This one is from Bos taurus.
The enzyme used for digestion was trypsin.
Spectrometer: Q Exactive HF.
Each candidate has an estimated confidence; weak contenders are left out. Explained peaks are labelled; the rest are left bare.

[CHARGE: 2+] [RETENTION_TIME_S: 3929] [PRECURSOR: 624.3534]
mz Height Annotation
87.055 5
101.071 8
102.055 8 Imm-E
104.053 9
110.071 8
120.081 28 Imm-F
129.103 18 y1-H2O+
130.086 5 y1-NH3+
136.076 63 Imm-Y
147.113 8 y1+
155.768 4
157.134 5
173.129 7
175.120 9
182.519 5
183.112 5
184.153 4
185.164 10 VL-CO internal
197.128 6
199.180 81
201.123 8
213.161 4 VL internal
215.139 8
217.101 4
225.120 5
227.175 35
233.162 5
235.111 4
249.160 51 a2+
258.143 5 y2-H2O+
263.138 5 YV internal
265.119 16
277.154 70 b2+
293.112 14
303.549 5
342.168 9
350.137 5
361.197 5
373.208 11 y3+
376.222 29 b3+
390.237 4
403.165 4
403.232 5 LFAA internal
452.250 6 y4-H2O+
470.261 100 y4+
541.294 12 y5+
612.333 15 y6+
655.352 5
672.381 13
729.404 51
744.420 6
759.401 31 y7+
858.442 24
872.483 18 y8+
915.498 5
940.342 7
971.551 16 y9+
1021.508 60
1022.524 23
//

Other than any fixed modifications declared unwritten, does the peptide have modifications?
No modification to report.

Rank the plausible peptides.
LYVLFAAPPEK
ID confidence: near certain

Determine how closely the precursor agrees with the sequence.
Using the theoretical m/z of 624.3554, one obtains an error of -3.1 ppm.

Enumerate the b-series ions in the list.
b2 and b3.

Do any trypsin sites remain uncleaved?
Zero.